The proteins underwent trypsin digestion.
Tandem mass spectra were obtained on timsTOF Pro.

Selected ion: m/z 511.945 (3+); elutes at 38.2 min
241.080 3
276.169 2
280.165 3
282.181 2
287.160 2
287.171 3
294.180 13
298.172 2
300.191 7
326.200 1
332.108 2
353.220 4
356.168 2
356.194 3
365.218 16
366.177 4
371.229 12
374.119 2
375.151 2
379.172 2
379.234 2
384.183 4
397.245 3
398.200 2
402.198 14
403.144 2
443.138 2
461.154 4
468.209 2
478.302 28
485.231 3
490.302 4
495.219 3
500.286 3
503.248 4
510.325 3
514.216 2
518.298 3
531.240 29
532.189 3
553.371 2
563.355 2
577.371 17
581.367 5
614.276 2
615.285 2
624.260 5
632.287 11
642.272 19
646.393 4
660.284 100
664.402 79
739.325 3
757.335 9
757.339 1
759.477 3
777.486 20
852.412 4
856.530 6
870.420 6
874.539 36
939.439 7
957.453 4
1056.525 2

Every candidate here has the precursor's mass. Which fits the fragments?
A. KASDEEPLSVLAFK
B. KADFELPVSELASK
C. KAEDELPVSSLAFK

A - KASDEEPLSVLAFK.

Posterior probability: 99%
Fragment ions: y2-H2O+ (276.169), internal LSV-H2O (282.181), b3+ (287.171), y2+ (294.180), internal LSV (300.191), internal SDE (332.108), y3+ (365.218), internal SVLA (371.229), internal DEE (374.119), b7++ (379.172), internal PLSV (397.245), b4+ (402.198), internal ASDE (403.144), internal SDEE (461.154), y4+ (478.302), a5+ (503.248), internal PLSVL (510.325), b5-NH3+ (514.216), b5+ (531.240), y5+ (577.371), internal PLSVLA (581.367), a6+ (632.287), b6-H2O+ (642.272), y6-H2O+ (646.393), b6+ (660.284), y6+ (664.402), b7-H2O+ (739.325), b7+ (757.335), y7-H2O+ (759.477), y7+ (777.486), b8-H2O+ (852.412), y8-H2O+ (856.530), b8+ (870.420), y8+ (874.539), b9-H2O+ (939.439), b9+ (957.453), b10+ (1056.525)